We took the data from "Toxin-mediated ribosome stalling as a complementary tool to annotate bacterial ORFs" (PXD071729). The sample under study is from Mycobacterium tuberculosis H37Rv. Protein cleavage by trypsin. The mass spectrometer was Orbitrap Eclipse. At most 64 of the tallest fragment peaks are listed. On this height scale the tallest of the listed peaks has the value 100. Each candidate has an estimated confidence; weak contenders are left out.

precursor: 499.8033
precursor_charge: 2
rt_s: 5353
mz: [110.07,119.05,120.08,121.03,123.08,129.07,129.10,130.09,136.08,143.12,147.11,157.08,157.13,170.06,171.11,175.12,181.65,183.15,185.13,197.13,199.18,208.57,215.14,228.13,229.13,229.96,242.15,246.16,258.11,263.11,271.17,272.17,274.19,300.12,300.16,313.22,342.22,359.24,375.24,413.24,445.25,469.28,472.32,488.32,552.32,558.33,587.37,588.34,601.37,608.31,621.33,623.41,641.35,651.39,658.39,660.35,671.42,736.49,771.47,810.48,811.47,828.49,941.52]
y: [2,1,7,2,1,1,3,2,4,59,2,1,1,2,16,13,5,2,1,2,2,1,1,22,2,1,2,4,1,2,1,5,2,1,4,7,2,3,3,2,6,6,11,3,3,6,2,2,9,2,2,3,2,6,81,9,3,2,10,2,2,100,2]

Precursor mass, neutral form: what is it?
997.592 Da = 2 × (m/z − 1.00728).

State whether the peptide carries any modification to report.
No, none.

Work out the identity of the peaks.
| m/z | ion |
|---|---|
| 143.12 | a2+ |
| 157.13 | int LA-CO |
| 171.11 | b2+ |
| 175.12 | y1+ |
| 185.13 | int LA |
| 228.13 | b3+ |
| 246.16 | y2+ |
| 300.16 | int IGE |
| 342.22 | y3-NH3+ |
| 359.24 | y3+ |
| 413.24 | int IGEL |
| 472.32 | y4+ |
| 601.37 | y5+ |
| 658.39 | y6+ |
| 771.47 | y7+ |
| 810.48 | y8-H2O+ |
| 811.47 | y8-NH3+ |
| 828.49 | y8+ |

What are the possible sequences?
* AVGIGELLAR (confidence 0.99)

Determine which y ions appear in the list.
y1, y2, y3, y4, y5, y6, y7 and y8.

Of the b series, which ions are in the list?
b2 and b3.